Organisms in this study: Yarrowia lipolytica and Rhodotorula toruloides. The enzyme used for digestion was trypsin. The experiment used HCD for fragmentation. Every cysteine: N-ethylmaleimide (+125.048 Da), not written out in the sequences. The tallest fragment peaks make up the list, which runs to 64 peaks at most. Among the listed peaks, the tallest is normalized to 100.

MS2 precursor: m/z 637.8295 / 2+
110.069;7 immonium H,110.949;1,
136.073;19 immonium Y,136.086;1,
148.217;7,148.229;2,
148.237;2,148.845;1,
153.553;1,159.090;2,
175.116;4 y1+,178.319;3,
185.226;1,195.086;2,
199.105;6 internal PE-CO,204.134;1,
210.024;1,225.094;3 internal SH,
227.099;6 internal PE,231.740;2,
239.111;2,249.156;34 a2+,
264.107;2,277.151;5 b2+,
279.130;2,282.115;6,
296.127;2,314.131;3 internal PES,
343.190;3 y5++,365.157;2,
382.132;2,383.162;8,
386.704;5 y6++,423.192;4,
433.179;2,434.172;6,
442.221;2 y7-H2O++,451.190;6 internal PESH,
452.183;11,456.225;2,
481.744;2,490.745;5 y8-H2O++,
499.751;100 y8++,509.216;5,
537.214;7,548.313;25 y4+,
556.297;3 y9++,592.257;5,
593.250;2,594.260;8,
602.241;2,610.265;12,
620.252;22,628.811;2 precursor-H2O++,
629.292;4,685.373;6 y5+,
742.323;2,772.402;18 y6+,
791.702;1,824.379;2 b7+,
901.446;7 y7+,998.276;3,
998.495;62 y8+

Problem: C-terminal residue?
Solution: That is arginine (R).

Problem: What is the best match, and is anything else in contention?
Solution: YIPESHPYIR, probability 99%

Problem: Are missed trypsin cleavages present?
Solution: No missed sites.

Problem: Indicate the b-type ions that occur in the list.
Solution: b2 and b7.